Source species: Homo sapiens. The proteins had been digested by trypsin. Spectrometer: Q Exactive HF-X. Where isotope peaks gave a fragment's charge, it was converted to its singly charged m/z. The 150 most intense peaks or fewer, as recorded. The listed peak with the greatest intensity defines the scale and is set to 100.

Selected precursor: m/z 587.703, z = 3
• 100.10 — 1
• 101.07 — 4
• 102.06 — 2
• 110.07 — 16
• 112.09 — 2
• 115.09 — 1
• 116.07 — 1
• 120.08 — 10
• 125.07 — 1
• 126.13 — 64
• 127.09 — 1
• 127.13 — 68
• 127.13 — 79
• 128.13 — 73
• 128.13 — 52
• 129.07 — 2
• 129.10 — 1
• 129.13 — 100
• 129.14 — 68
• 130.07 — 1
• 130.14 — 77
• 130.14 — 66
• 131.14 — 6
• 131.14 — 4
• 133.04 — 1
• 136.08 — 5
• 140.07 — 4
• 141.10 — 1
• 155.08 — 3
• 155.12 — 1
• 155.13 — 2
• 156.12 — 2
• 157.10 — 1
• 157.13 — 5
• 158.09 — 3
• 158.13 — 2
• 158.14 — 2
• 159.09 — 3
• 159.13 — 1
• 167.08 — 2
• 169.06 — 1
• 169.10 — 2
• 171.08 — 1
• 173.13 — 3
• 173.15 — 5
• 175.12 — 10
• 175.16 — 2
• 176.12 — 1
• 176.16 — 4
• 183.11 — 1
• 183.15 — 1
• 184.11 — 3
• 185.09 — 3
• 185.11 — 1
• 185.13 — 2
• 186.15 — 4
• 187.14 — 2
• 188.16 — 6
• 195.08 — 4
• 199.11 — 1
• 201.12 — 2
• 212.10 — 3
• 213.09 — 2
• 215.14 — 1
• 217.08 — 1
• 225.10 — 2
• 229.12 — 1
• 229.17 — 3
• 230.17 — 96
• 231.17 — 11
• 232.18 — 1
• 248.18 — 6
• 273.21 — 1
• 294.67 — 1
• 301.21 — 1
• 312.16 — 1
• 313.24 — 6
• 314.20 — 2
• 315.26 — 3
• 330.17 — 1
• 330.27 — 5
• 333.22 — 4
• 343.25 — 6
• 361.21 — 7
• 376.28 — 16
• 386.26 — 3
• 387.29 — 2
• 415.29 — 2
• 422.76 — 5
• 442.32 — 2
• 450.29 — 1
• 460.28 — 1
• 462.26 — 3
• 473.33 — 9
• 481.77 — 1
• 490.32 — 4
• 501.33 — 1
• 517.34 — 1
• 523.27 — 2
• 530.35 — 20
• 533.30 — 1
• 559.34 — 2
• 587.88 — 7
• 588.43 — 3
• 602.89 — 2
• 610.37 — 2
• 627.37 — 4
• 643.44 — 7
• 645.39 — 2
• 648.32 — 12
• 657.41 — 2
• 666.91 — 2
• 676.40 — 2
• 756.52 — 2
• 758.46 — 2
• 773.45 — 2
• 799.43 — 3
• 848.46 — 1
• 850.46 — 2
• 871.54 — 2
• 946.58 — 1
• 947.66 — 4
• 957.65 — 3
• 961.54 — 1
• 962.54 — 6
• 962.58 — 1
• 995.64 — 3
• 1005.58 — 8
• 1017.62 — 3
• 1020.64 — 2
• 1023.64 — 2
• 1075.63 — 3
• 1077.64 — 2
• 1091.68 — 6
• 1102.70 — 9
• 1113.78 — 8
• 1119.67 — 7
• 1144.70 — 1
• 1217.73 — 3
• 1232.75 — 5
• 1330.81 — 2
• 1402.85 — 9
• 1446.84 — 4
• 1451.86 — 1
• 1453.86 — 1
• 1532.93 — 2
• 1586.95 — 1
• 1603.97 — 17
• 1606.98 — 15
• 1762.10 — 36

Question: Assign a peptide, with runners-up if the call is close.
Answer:
#1 [TMT6plex]-MTADK[TMT6plex]LIGPK[TMT6plex] [confident, 99%]

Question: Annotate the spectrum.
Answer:
376.28: y1
473.33: y2
530.35: y3
643.44: y4
756.52: y5
1113.78: y6
361.21: b1
462.26: b2
533.30: b3
648.32: b4
1005.58: b5
333.22: a1
230.17: tag ion
126.13: reporter ion
127.13: reporter ion
127.13: reporter ion
128.13: reporter ion
128.13: reporter ion
129.13: reporter ion
129.14: reporter ion
130.14: reporter ion
130.14: reporter ion
131.14: reporter ion
131.14: reporter ion
231.17: tag ion M+1
232.18: tag ion M+2

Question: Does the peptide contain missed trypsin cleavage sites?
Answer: Total missed: 1 (after K5).